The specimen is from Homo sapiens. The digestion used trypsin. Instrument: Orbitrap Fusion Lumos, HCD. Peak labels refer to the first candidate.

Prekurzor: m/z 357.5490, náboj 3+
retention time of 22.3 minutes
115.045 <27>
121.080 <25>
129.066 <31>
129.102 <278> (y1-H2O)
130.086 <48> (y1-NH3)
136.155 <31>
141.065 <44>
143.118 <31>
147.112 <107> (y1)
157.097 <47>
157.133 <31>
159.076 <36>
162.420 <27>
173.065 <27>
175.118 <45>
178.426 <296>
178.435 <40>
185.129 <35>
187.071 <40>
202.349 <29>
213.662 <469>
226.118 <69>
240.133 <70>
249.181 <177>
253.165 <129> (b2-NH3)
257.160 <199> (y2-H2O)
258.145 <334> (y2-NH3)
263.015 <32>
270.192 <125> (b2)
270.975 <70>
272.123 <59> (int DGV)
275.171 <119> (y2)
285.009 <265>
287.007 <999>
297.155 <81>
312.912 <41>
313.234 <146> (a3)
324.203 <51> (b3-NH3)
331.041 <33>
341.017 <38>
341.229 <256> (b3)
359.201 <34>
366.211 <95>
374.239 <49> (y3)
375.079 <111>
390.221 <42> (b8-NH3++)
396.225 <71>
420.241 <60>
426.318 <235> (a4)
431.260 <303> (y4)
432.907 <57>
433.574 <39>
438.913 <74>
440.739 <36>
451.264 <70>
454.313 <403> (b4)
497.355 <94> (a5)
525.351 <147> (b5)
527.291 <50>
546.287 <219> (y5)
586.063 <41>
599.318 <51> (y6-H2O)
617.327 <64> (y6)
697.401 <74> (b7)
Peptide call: LRALADGVQK
Estimated confidence: very high, 99%
Elemental formula: C46H83N15O14 | Theoretical neutral mass: 1069.6244 Da | Matched intensity: 47% | Cleavages seen: 8 of 9 | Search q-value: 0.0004 | Protein: Apolipoprotein L1 (APOL1, O14791) | Location: 158-167 | Protein's organism: Homo sapiens